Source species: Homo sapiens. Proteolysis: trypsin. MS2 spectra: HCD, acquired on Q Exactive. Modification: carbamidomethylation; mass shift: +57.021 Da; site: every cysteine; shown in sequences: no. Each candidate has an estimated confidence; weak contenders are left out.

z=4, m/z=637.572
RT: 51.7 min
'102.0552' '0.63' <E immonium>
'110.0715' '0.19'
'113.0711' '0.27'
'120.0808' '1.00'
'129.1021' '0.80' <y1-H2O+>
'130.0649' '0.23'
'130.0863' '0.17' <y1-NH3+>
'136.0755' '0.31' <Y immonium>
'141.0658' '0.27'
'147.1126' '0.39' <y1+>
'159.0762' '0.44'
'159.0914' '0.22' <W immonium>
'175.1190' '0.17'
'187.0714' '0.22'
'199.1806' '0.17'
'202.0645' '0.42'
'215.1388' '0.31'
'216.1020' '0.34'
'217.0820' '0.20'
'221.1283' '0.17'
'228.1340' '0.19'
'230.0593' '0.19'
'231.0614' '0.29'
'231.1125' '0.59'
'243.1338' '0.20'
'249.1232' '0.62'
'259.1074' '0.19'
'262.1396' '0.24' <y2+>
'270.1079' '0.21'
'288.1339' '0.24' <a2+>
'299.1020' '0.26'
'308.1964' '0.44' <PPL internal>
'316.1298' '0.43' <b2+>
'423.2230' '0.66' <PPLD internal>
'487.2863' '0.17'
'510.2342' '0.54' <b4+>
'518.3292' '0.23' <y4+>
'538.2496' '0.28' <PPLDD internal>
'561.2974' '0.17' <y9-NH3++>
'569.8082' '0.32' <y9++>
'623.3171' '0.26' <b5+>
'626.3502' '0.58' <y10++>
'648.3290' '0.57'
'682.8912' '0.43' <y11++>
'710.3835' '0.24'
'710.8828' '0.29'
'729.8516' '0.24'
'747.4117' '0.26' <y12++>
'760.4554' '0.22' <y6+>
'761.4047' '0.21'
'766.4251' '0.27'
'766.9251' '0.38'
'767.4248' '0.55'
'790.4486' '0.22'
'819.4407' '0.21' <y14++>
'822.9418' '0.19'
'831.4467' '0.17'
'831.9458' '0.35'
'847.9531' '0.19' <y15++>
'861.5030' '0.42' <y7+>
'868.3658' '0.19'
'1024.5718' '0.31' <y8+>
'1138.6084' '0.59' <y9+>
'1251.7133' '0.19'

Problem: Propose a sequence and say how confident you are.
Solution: WEPPLDDGGSEIINYTLEKKDK [99%]

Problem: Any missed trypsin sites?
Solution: Yes, 2: after K19 and K20.